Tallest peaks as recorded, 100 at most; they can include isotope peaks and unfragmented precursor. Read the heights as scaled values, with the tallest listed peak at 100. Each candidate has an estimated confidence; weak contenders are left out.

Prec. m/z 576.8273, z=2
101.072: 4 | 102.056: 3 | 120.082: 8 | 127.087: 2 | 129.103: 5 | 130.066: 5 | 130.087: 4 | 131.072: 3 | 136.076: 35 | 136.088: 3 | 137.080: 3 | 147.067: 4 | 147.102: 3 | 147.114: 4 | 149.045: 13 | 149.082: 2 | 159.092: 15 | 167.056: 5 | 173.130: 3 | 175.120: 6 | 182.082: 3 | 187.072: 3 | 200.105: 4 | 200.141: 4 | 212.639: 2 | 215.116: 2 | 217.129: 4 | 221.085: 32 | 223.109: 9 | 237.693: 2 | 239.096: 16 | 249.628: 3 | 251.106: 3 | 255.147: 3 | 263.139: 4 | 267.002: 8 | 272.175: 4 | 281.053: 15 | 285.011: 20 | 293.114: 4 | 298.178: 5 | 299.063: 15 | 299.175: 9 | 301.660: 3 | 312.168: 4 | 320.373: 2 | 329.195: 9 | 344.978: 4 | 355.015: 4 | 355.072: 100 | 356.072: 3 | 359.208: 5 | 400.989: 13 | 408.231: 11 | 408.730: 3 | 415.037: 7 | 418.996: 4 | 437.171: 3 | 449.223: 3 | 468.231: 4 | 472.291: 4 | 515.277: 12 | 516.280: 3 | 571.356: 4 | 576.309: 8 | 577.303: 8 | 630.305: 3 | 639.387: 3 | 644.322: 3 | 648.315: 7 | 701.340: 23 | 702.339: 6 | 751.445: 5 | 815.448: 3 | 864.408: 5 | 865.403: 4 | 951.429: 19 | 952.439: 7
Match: (pyro)-QLLPM(ox)VLPSR (confidence 0.85)
PTMs: cyclisation to pyroglutamate on the N-terminus and oxidation on M5
Chemical formula: C52H89N13O14S
Monoisotopic mass: 1151.6373 Da
Matched intensity: 6%
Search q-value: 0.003
Neutral mass: 1151.640 Da
Order taken from the database: Q1-L3, P4-M5, P8-S9
Fragment matches: y1 (175.120), y3 (359.208), y4 (472.291), y5 (571.356), y7 (815.448), y7++ (408.231), Q immonium (101.072), y7++ 13C (408.730)

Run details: Organism(s): Saccharomyces cerevisiae. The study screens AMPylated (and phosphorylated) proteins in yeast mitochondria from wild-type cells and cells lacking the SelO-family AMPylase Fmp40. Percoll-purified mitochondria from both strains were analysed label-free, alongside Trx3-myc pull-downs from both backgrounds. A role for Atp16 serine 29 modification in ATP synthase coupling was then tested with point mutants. Conditions of this sample: material: mitochondria; genotype: fmp40 deletion; method: Orbitrap Exploris 480, DDA positive mode. Digestion of the proteins employed trypsin. Spectra were acquired by HCD fragmentation.